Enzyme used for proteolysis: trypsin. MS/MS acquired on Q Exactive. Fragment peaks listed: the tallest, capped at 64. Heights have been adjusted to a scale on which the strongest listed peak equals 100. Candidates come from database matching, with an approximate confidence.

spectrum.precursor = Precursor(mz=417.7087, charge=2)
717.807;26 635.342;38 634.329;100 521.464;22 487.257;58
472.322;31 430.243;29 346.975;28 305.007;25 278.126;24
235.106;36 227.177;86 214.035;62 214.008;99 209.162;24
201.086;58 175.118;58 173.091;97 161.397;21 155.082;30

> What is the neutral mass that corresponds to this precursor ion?
833.403 Da, the result of (m/z minus 1.00728) times 2.

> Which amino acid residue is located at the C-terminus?
Arginine [R].

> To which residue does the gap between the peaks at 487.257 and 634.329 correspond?
The difference is 147.072, which corresponds to phenylalanine (F), residue mass 147.068.

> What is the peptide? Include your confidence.
AEFGPSAR
How sure: secure, 99%

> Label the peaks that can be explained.
internal-GP at 155.082, a2 at 173.091, y1 at 175.118, b2 at 201.086, y4 at 430.243, y5 at 487.257, y6 at 634.329